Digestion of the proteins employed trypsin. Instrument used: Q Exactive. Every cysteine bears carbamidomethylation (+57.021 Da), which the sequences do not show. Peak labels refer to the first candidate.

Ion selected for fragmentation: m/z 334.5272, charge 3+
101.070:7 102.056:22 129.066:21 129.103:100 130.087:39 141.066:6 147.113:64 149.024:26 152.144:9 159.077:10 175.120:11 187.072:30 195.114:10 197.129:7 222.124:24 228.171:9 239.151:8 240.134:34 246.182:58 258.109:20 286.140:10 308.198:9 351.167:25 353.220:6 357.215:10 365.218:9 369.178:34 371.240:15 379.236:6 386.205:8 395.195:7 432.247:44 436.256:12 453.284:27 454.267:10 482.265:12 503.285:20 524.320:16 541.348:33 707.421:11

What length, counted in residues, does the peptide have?
9 residues in total.

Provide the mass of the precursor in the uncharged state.
Neutral mass = 3 × (m/z − 1.00728) = 1000.560 Da.

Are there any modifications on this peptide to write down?
Negative.

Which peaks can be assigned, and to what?
101.070 a1; 102.056 imm E; 129.066 internal AG; 129.103 y1-H2O; 130.087 y1-NH3; 147.113 y1; 159.077 internal GE-CO; 187.072 internal GE; 228.171 y2-H2O; 239.151 b2-H2O; 240.134 b2-NH3; 246.182 y2; 258.109 internal AGE; 286.140 internal GEV; 357.215 y3-H2O; 369.178 b3-NH3; 386.205 b3; 432.247 y4; 482.265 b4-NH3; 503.285 y5

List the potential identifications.
1. QKELAGEVK	99%